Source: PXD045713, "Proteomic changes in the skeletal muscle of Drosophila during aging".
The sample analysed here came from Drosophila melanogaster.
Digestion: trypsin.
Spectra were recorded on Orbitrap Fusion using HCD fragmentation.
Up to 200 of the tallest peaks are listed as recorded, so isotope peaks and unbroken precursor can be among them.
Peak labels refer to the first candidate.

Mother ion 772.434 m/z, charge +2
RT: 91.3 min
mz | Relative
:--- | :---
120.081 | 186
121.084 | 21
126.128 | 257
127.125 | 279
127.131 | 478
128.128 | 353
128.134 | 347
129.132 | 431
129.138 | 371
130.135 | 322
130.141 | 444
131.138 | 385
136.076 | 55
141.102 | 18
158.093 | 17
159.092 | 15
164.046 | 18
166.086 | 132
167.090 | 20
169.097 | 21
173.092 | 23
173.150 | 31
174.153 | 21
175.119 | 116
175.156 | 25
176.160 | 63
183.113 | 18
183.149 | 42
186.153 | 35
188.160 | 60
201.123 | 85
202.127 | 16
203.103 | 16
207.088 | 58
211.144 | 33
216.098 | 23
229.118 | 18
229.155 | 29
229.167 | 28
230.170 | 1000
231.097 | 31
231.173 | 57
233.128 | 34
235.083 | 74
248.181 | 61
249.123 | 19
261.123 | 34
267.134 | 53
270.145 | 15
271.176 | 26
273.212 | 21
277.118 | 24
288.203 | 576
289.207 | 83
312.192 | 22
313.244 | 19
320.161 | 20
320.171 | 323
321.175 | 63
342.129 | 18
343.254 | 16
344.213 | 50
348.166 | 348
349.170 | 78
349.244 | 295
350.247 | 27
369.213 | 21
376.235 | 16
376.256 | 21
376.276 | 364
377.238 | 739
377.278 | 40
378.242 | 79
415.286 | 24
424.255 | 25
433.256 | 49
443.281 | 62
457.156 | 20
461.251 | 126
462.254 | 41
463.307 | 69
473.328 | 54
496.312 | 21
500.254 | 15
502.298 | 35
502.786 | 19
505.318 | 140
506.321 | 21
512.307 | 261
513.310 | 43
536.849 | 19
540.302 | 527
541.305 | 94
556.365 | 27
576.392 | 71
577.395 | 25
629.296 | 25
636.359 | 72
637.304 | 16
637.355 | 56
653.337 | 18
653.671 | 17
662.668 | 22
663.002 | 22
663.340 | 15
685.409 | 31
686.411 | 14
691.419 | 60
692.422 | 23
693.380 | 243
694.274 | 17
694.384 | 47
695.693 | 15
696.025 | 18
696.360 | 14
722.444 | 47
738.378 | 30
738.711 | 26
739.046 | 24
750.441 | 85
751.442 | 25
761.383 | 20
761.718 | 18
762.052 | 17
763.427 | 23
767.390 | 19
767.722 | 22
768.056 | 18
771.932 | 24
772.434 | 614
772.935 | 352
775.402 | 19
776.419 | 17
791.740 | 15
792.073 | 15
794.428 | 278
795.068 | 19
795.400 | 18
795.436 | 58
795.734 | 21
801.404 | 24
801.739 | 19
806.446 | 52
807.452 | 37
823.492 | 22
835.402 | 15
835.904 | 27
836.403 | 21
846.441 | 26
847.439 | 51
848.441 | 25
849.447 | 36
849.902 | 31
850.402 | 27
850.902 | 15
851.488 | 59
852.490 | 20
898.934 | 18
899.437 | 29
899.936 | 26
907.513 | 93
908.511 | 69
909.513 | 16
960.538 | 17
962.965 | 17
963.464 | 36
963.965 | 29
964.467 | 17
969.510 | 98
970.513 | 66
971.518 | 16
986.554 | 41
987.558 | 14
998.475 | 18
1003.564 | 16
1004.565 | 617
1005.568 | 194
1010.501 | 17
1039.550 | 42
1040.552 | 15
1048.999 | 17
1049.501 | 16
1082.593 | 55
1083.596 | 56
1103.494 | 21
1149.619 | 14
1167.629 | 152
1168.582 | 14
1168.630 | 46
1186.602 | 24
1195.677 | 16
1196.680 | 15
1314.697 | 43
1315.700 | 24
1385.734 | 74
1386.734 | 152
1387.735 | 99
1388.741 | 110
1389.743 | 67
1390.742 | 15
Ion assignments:
120.081 → imm. F
121.084 → imm. F M+1
126.128 → reporter ion
127.125 → reporter ion
127.131 → reporter ion
128.128 → reporter ion
128.134 → reporter ion
129.132 → reporter ion
129.138 → reporter ion
130.135 → reporter ion
130.141 → reporter ion
131.138 → reporter ion
136.076 → imm. Y
183.149 → int PL-CO
211.144 → int PL
230.170 → cleaved tag
231.173 → cleaved tag M+1
233.128 → int YP-CO
261.123 → int YP
312.192 → int PLT
349.244 → a(1)
350.247 → a(1) M+1
369.213 → int PLTG
376.276 → y(1)
377.238 → b(1)
377.278 → y(1) M+1
378.242 → b(1) M+1
500.254 → int PLTGM
502.786 → y(7)²⁺
505.318 → y(2)
506.321 → y(2) M+1
512.307 → a(2)
513.310 → a(2) M+1
540.302 → b(2)
541.305 → b(2) M+1
629.296 → int PLTGME
636.359 → y(3)
693.380 → y(4)
694.384 → y(4) M+1
722.444 → a(4)
750.441 → b(4)
751.442 → b(4) M+1
763.427 → precursor-H2O²⁺
772.434 → precursor²⁺
772.935 → precursor²⁺ M+1
776.419 → y(5)-H2O
794.428 → y(5)
795.436 → y(5) M+1
823.492 → a(5)
851.488 → b(5)
852.490 → b(5) M+1
907.513 → y(6)
908.511 → y(6) M+1
909.513 → y(6) M+2
986.554 → y(7)-H2O
987.558 → y(7)-H2O M+1
1004.565 → y(7)
1005.568 → y(7) M+1
1039.550 → b(7)
1040.552 → b(7) M+1
1149.619 → y(8)-H2O
1167.629 → y(8)
1168.582 → b(8)
1168.630 → y(8) M+1
Assignment: (+229.16)-FYPLTGMEK(+229.16) - 0.99
Molecular formula: C67[13C]8H116N12[15N]2O18S | Calculated mass: 1542.8522 Da | Share of listed intensity explained: 66% | Bonds covered: 8 of 8 | Source protein: Arginine kinase 1 (Argk1, P48610) | Precursor neutral mass: 1542.853 Da